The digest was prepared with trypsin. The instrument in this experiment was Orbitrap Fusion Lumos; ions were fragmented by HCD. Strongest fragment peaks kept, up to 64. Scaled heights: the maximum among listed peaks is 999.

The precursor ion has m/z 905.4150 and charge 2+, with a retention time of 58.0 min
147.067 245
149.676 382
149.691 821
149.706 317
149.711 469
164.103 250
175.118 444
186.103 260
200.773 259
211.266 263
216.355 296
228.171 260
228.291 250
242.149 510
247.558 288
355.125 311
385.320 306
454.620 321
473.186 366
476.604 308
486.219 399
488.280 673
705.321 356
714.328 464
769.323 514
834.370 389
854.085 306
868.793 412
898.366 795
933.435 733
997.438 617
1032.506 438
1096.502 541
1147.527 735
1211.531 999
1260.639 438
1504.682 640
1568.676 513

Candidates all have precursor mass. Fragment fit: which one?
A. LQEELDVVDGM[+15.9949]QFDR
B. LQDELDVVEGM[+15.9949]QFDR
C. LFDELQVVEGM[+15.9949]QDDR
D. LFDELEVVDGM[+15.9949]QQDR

B; LQDELDVVEGM[+15.9949]QFDR.

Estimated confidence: 0.99
Explained peaks: 1211.531 -> y10, 898.366 -> y7, 1147.527 -> y10-CH4SO, 933.435 -> y8-CH4SO, 1504.682 -> y13-CH4SO, 997.438 -> y8, 1096.502 -> y9, 769.323 -> y6, 1568.676 -> y13, 242.149 -> b2, 714.328 -> b6, 175.118 -> y1, 1032.506 -> y9-CH4SO, 486.219 -> b4, 834.370 -> y7-CH4SO, 473.186 -> int DELD